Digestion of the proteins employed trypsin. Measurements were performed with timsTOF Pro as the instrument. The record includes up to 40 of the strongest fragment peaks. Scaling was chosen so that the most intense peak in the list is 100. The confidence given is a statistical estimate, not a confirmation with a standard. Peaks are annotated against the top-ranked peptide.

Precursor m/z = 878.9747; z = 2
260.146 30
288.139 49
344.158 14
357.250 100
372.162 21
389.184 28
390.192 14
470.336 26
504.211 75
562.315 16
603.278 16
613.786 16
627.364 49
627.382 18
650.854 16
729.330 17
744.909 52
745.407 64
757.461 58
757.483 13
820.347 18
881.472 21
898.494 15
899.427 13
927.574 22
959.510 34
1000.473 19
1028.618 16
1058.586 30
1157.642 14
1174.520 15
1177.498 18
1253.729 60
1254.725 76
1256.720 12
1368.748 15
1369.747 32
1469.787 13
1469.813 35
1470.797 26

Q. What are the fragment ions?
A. {"y3+ +PLK": 357.250, "y4+ +L": 470.336, "y6+ +C[Propionamide]L": 757.461, "y8+ +GL": 927.574, "y9+ +T": 1028.618, "y11+ +PQ": 1253.729, "y11++": 627.364, "y12+ +D": 1368.748, "y13+ +T": 1469.813, "b2+ +C[Propionamide]I": 288.139, "b3+ +T": 389.184, "b4+ +D": 504.211, "b6+ +PQ": 729.330, "b9+ +TGL": 1000.473, "b10+ +C[Propionamide]": 1174.520, "a2+": 260.146, "y11+ iso1": 1254.725}

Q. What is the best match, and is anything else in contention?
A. C[Propionamide]ITDPQTGLC[Propionamide]LLPLK
Reliability: high, 99%
Also possible: none in contention

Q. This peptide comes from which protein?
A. Plectin (PLEC, Q15149), residues 4245 to 4259.

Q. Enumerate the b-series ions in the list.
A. b2, b3, b4, b6, b9 and b10.

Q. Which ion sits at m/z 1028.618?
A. At m/z 1028.618 the ion is y9+, which denotes the last 9 residues (TGLCLLPLK), charge 1+.